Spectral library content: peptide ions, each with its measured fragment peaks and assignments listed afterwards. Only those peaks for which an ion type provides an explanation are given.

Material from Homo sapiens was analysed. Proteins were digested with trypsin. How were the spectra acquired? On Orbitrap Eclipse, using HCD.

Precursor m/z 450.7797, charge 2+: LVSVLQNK
m_z: 84.044 i: 165 assignment: imm Q-NH3
m_z: 84.081 i: 228 assignment: imm K-NH3
m_z: 86.096 i: 1000 assignment: imm L/I
m_z: 101.071 i: 82 assignment: imm Q
m_z: 129.102 i: 304 assignment: y1-H2O
m_z: 130.086 i: 115 assignment: y1-NH3
m_z: 147.113 i: 251 assignment: y1
m_z: 185.165 i: 518 assignment: a2
m_z: 213.160 i: 198 assignment: b2
m_z: 261.157 i: 119 assignment: y2
m_z: 442.267 i: 159 assignment: p-NH3(2+)
m_z: 502.300 i: 92 assignment: y4
m_z: 688.399 i: 500 assignment: y6
Match confidence: near certain, 98%

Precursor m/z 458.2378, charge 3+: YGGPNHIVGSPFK
m_z: 110.070 i: 244 assignment: imm H
m_z: 120.079 i: 581 assignment: imm F
m_z: 129.101 i: 281 assignment: y1-H2O
m_z: 130.085 i: 228 assignment: y1-NH3
m_z: 136.074 i: 1000 assignment: imm Y
m_z: 147.111 i: 267 assignment: y1
m_z: 294.178 i: 123 assignment: y2
m_z: 548.294 i: 122 assignment: y10(2+)
m_z: 576.805 i: 203 assignment: y11(2+)
m_z: 605.315 i: 416 assignment: y12(2+)
m_z: 634.348 i: 162 assignment: y6
Match confidence: near certain, 99%

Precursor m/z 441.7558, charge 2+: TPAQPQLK
m_z: 84.044 i: 437 assignment: imm Q-NH3
m_z: 84.080 i: 863 assignment: imm K-NH3
m_z: 86.096 i: 1000 assignment: imm L/I
m_z: 101.071 i: 160 assignment: imm Q
m_z: 129.102 i: 873 assignment: y1-H2O
m_z: 130.086 i: 417 assignment: y1-NH3
m_z: 147.112 i: 452 assignment: y1
m_z: 171.113 i: 261 assignment: a2
m_z: 199.107 i: 244 assignment: b2
m_z: 260.197 i: 157 assignment: y2
m_z: 391.232 i: 456 assignment: y7(2+)
m_z: 485.309 i: 514 assignment: y4
m_z: 596.344 i: 124 assignment: y5-NH3
m_z: 684.407 i: 246 assignment: y6
Match confidence: near certain, 99%